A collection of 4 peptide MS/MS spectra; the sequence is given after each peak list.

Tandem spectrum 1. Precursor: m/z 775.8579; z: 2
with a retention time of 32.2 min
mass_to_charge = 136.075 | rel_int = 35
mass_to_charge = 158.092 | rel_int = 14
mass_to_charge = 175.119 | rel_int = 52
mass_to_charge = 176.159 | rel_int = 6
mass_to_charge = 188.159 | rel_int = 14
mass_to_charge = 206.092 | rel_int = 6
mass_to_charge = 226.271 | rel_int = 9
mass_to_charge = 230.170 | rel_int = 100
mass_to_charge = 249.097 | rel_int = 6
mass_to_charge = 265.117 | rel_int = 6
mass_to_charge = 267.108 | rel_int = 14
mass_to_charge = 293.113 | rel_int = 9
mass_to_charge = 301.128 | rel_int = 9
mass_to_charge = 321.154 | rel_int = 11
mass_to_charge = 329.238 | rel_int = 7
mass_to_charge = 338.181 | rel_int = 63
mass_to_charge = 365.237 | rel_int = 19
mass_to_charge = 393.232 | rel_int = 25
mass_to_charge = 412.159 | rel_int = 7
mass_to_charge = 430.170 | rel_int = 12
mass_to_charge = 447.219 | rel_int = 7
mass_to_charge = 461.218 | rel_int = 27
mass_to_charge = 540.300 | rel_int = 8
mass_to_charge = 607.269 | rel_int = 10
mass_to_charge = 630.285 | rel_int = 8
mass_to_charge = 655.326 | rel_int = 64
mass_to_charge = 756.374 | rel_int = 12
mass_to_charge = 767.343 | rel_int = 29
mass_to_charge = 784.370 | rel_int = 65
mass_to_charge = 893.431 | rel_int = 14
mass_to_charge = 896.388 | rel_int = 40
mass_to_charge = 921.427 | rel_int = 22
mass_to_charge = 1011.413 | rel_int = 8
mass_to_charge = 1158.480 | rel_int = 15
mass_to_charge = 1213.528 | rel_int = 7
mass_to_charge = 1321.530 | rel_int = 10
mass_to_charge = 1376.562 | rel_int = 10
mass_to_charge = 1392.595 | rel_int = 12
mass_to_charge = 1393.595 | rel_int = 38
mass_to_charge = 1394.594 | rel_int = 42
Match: (+229.16)-YFDEHYEYR (very strong, 99%)
PTMs: a TMT 6/10/11-plex tag on the N-terminus | Observed mass: 1549.701 Da
Peaks accounted for:
mass_to_charge = 136.075 | rel_int = 35 | ann = Y immonium
mass_to_charge = 158.092 | rel_int = 14 | ann = y1-NH3
mass_to_charge = 175.119 | rel_int = 52 | ann = y1
mass_to_charge = 176.159 | rel_int = 6 | ann = n/a
mass_to_charge = 188.159 | rel_int = 14 | ann = n/a
mass_to_charge = 206.092 | rel_int = 6 | ann = n/a
mass_to_charge = 226.271 | rel_int = 9 | ann = n/a
mass_to_charge = 230.170 | rel_int = 100 | ann = intact tag
mass_to_charge = 249.097 | rel_int = 6 | ann = internal EH-H2O
mass_to_charge = 265.117 | rel_int = 6 | ann = internal YE-CO
mass_to_charge = 267.108 | rel_int = 14 | ann = internal EH
mass_to_charge = 293.113 | rel_int = 9 | ann = internal YE
mass_to_charge = 301.128 | rel_int = 9 | ann = internal HY
mass_to_charge = 321.154 | rel_int = 11 | ann = y2-NH3
mass_to_charge = 329.238 | rel_int = 7 | ann = n/a
mass_to_charge = 338.181 | rel_int = 63 | ann = y2
mass_to_charge = 365.237 | rel_int = 19 | ann = a1
mass_to_charge = 393.232 | rel_int = 25 | ann = b1
mass_to_charge = 412.159 | rel_int = 7 | ann = internal EHY-H2O
mass_to_charge = 430.170 | rel_int = 12 | ann = internal EHY
mass_to_charge = 447.219 | rel_int = 7 | ann = n/a
mass_to_charge = 461.218 | rel_int = 27 | ann = b5(2+)
mass_to_charge = 540.300 | rel_int = 8 | ann = b2
mass_to_charge = 607.269 | rel_int = 10 | ann = b7(2+)
mass_to_charge = 630.285 | rel_int = 8 | ann = y4
mass_to_charge = 655.326 | rel_int = 64 | ann = b3
mass_to_charge = 756.374 | rel_int = 12 | ann = a4
mass_to_charge = 767.343 | rel_int = 29 | ann = y5
mass_to_charge = 784.370 | rel_int = 65 | ann = b4
mass_to_charge = 893.431 | rel_int = 14 | ann = a5
mass_to_charge = 896.388 | rel_int = 40 | ann = y6
mass_to_charge = 921.427 | rel_int = 22 | ann = b5
mass_to_charge = 1011.413 | rel_int = 8 | ann = y7
mass_to_charge = 1158.480 | rel_int = 15 | ann = y8
mass_to_charge = 1213.528 | rel_int = 7 | ann = b7
mass_to_charge = 1321.530 | rel_int = 10 | ann = n/a
mass_to_charge = 1376.562 | rel_int = 10 | ann = n/a
mass_to_charge = 1392.595 | rel_int = 12 | ann = n/a
mass_to_charge = 1393.595 | rel_int = 38 | ann = n/a
mass_to_charge = 1394.594 | rel_int = 42 | ann = n/a

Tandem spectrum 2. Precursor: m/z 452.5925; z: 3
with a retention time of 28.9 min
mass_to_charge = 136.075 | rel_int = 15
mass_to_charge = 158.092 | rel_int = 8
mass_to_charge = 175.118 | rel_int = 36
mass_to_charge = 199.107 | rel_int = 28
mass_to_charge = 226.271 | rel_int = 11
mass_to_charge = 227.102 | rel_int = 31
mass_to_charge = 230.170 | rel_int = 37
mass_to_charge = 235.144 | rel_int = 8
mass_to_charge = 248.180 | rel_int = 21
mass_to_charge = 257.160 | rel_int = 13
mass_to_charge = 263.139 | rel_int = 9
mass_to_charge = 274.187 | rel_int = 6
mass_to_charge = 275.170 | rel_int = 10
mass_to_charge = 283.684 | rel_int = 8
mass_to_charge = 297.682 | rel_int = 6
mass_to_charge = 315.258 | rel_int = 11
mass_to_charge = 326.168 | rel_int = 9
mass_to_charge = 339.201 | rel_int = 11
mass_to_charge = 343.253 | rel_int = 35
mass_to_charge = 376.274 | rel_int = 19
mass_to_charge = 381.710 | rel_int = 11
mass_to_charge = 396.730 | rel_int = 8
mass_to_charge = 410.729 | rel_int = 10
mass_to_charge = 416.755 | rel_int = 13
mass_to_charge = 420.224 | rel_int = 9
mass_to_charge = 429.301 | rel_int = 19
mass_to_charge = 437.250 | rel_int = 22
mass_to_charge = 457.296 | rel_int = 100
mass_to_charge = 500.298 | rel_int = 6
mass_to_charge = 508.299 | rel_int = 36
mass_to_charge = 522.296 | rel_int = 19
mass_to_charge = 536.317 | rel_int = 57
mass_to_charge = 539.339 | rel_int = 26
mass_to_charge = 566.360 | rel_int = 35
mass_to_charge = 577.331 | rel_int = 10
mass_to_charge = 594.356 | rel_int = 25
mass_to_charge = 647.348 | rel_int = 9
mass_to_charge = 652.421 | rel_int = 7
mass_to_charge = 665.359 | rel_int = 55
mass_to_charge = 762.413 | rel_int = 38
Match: (+229.16)-LNHPEVYVR (very strong, 99%)
PTMs: a TMT 6/10/11-plex tag on the N-terminus | Observed mass: 1354.756 Da
Peaks accounted for:
mass_to_charge = 136.075 | rel_int = 15 | ann = Y immonium
mass_to_charge = 158.092 | rel_int = 8 | ann = y1-NH3
mass_to_charge = 175.118 | rel_int = 36 | ann = y1
mass_to_charge = 199.107 | rel_int = 28 | ann = internal PE-CO
mass_to_charge = 226.271 | rel_int = 11 | ann = n/a
mass_to_charge = 227.102 | rel_int = 31 | ann = internal PE
mass_to_charge = 230.170 | rel_int = 37 | ann = intact tag
mass_to_charge = 235.144 | rel_int = 8 | ann = internal VY-CO
mass_to_charge = 248.180 | rel_int = 21 | ann = n/a
mass_to_charge = 257.160 | rel_int = 13 | ann = y2-NH3
mass_to_charge = 263.139 | rel_int = 9 | ann = internal VY
mass_to_charge = 274.187 | rel_int = 6 | ann = y2
mass_to_charge = 275.170 | rel_int = 10 | ann = n/a
mass_to_charge = 283.684 | rel_int = 8 | ann = n/a
mass_to_charge = 297.682 | rel_int = 6 | ann = b3(2+)
mass_to_charge = 315.258 | rel_int = 11 | ann = a1
mass_to_charge = 326.168 | rel_int = 9 | ann = internal PEV
mass_to_charge = 339.201 | rel_int = 11 | ann = n/a
mass_to_charge = 343.253 | rel_int = 35 | ann = b1
mass_to_charge = 376.274 | rel_int = 19 | ann = n/a
mass_to_charge = 381.710 | rel_int = 11 | ann = y6(2+)
mass_to_charge = 396.730 | rel_int = 8 | ann = n/a
mass_to_charge = 410.729 | rel_int = 10 | ann = b5(2+)
mass_to_charge = 416.755 | rel_int = 13 | ann = n/a
mass_to_charge = 420.224 | rel_int = 9 | ann = y3-NH3
mass_to_charge = 429.301 | rel_int = 19 | ann = a2
mass_to_charge = 437.250 | rel_int = 22 | ann = y3
mass_to_charge = 457.296 | rel_int = 100 | ann = b2
mass_to_charge = 500.298 | rel_int = 6 | ann = n/a
mass_to_charge = 508.299 | rel_int = 36 | ann = n/a
mass_to_charge = 522.296 | rel_int = 19 | ann = n/a
mass_to_charge = 536.317 | rel_int = 57 | ann = y4
mass_to_charge = 539.339 | rel_int = 26 | ann = n/a
mass_to_charge = 566.360 | rel_int = 35 | ann = a3
mass_to_charge = 577.331 | rel_int = 10 | ann = b3-NH3
mass_to_charge = 594.356 | rel_int = 25 | ann = b3
mass_to_charge = 647.348 | rel_int = 9 | ann = y5-H2O
mass_to_charge = 652.421 | rel_int = 7 | ann = n/a
mass_to_charge = 665.359 | rel_int = 55 | ann = y5
mass_to_charge = 762.413 | rel_int = 38 | ann = y6

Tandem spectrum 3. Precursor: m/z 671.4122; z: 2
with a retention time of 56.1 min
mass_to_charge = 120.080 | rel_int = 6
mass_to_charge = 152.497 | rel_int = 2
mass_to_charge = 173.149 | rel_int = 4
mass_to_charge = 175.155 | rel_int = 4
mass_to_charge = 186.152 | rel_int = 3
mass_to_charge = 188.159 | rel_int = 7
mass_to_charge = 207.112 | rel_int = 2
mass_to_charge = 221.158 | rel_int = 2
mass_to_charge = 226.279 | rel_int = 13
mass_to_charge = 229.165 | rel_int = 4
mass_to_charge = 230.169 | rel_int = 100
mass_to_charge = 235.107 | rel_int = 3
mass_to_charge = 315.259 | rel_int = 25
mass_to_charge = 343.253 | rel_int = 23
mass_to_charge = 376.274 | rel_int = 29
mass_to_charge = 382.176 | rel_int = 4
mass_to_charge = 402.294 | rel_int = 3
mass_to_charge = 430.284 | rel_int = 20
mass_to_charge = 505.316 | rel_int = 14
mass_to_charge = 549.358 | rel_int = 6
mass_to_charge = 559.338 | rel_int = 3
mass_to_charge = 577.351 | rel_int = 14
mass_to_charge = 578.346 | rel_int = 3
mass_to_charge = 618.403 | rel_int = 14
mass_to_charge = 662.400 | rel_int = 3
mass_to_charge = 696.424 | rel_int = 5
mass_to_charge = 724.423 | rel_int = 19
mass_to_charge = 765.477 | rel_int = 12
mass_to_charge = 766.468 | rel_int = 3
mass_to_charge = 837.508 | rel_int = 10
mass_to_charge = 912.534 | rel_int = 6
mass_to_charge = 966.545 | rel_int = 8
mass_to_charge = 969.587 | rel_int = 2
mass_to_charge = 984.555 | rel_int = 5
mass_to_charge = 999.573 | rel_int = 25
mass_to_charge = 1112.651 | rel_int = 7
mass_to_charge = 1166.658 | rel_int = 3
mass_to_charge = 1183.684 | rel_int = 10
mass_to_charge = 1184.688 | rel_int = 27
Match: (+229.16)-ISFFLEK(+229.16) (very strong, 99%)
PTMs: a TMT 6/10/11-plex tag on the N-terminus and a TMT 6/10/11-plex tag on K7 | Observed mass: 1340.810 Da
Peaks accounted for:
mass_to_charge = 120.080 | rel_int = 6 | ann = F immonium
mass_to_charge = 152.497 | rel_int = 2 | ann = n/a
mass_to_charge = 173.149 | rel_int = 4 | ann = n/a
mass_to_charge = 175.155 | rel_int = 4 | ann = n/a
mass_to_charge = 186.152 | rel_int = 3 | ann = n/a
mass_to_charge = 188.159 | rel_int = 7 | ann = n/a
mass_to_charge = 207.112 | rel_int = 2 | ann = internal SF-CO
mass_to_charge = 221.158 | rel_int = 2 | ann = n/a
mass_to_charge = 226.279 | rel_int = 13 | ann = n/a
mass_to_charge = 229.165 | rel_int = 4 | ann = n/a
mass_to_charge = 230.169 | rel_int = 100 | ann = intact tag
mass_to_charge = 235.107 | rel_int = 3 | ann = internal SF
mass_to_charge = 315.259 | rel_int = 25 | ann = a1
mass_to_charge = 343.253 | rel_int = 23 | ann = b1
mass_to_charge = 376.274 | rel_int = 29 | ann = y1
mass_to_charge = 382.176 | rel_int = 4 | ann = internal SFF
mass_to_charge = 402.294 | rel_int = 3 | ann = a2
mass_to_charge = 430.284 | rel_int = 20 | ann = b2
mass_to_charge = 505.316 | rel_int = 14 | ann = y2
mass_to_charge = 549.358 | rel_int = 6 | ann = a3
mass_to_charge = 559.338 | rel_int = 3 | ann = b3-H2O
mass_to_charge = 577.351 | rel_int = 14 | ann = b3
mass_to_charge = 578.346 | rel_int = 3 | ann = n/a
mass_to_charge = 618.403 | rel_int = 14 | ann = y3
mass_to_charge = 662.400 | rel_int = 3 | ann = parent-H2O(2+)
mass_to_charge = 696.424 | rel_int = 5 | ann = a4
mass_to_charge = 724.423 | rel_int = 19 | ann = b4
mass_to_charge = 765.477 | rel_int = 12 | ann = y4
mass_to_charge = 766.468 | rel_int = 3 | ann = n/a
mass_to_charge = 837.508 | rel_int = 10 | ann = b5
mass_to_charge = 912.534 | rel_int = 6 | ann = y5
mass_to_charge = 966.545 | rel_int = 8 | ann = b6
mass_to_charge = 969.587 | rel_int = 2 | ann = n/a
mass_to_charge = 984.555 | rel_int = 5 | ann = n/a
mass_to_charge = 999.573 | rel_int = 25 | ann = y6
mass_to_charge = 1112.651 | rel_int = 7 | ann = n/a
mass_to_charge = 1166.658 | rel_int = 3 | ann = n/a
mass_to_charge = 1183.684 | rel_int = 10 | ann = n/a
mass_to_charge = 1184.688 | rel_int = 27 | ann = n/a

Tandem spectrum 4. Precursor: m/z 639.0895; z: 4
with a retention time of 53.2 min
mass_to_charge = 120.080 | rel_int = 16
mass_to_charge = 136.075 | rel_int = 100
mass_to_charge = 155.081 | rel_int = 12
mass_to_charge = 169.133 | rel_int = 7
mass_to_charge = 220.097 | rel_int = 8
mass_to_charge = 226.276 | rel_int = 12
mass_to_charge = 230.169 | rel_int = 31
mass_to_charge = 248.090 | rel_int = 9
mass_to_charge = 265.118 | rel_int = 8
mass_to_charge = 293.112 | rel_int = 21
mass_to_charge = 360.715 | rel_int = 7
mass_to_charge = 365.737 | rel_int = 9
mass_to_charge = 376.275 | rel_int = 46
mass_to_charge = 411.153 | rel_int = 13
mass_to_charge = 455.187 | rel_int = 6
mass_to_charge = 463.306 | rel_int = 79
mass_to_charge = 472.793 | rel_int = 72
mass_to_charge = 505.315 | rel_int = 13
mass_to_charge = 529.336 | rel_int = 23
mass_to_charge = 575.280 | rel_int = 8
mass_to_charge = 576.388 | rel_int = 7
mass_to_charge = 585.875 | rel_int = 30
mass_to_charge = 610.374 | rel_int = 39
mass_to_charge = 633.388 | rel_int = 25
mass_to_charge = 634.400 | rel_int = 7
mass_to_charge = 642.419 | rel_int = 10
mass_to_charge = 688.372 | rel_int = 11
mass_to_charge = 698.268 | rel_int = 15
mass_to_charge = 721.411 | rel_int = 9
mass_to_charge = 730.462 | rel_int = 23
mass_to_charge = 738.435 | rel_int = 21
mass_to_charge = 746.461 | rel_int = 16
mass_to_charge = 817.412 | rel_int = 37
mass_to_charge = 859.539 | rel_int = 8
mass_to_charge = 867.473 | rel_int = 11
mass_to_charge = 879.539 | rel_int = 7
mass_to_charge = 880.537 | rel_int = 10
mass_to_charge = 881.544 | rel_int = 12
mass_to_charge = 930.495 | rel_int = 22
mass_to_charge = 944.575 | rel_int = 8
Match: (+229.16)-ESELELPVPGAGGDGADPGLSK(+229.16) (strong, 90%)
PTMs: a TMT 6/10/11-plex tag on the N-terminus and a TMT 6/10/11-plex tag on K22 | Observed mass: 2552.329 Da
Peaks accounted for:
mass_to_charge = 120.080 | rel_int = 16 | ann = n/a
mass_to_charge = 136.075 | rel_int = 100 | ann = n/a
mass_to_charge = 155.081 | rel_int = 12 | ann = n/a
mass_to_charge = 169.133 | rel_int = 7 | ann = n/a
mass_to_charge = 220.097 | rel_int = 8 | ann = n/a
mass_to_charge = 226.276 | rel_int = 12 | ann = n/a
mass_to_charge = 230.169 | rel_int = 31 | ann = intact tag
mass_to_charge = 248.090 | rel_int = 9 | ann = n/a
mass_to_charge = 265.118 | rel_int = 8 | ann = n/a
mass_to_charge = 293.112 | rel_int = 21 | ann = n/a
mass_to_charge = 360.715 | rel_int = 7 | ann = n/a
mass_to_charge = 365.737 | rel_int = 9 | ann = y5(2+)
mass_to_charge = 376.275 | rel_int = 46 | ann = y1
mass_to_charge = 411.153 | rel_int = 13 | ann = n/a
mass_to_charge = 455.187 | rel_int = 6 | ann = internal PGAGGD
mass_to_charge = 463.306 | rel_int = 79 | ann = y2
mass_to_charge = 472.793 | rel_int = 72 | ann = n/a
mass_to_charge = 505.315 | rel_int = 13 | ann = n/a
mass_to_charge = 529.336 | rel_int = 23 | ann = n/a
mass_to_charge = 575.280 | rel_int = 8 | ann = b3
mass_to_charge = 576.388 | rel_int = 7 | ann = y3
mass_to_charge = 585.875 | rel_int = 30 | ann = n/a
mass_to_charge = 610.374 | rel_int = 39 | ann = n/a
mass_to_charge = 633.388 | rel_int = 25 | ann = n/a
mass_to_charge = 634.400 | rel_int = 7 | ann = n/a
mass_to_charge = 642.419 | rel_int = 10 | ann = n/a
mass_to_charge = 688.372 | rel_int = 11 | ann = b4
mass_to_charge = 698.268 | rel_int = 15 | ann = n/a
mass_to_charge = 721.411 | rel_int = 9 | ann = n/a
mass_to_charge = 730.462 | rel_int = 23 | ann = y5
mass_to_charge = 738.435 | rel_int = 21 | ann = n/a
mass_to_charge = 746.461 | rel_int = 16 | ann = n/a
mass_to_charge = 817.412 | rel_int = 37 | ann = b5
mass_to_charge = 859.539 | rel_int = 8 | ann = n/a
mass_to_charge = 867.473 | rel_int = 11 | ann = n/a
mass_to_charge = 879.539 | rel_int = 7 | ann = n/a
mass_to_charge = 880.537 | rel_int = 10 | ann = n/a
mass_to_charge = 881.544 | rel_int = 12 | ann = n/a
mass_to_charge = 930.495 | rel_int = 22 | ann = b6
mass_to_charge = 944.575 | rel_int = 8 | ann = n/a

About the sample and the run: Biological source: Homo sapiens. Sample details: strain: SaOS-2; material: osteosarcoma cells; tmt mix: MST4 overexpression and empty vector control, three replicates each. The digesting enzyme was trypsin. Recorded with HCD fragmentation (instrument: Orbitrap Fusion).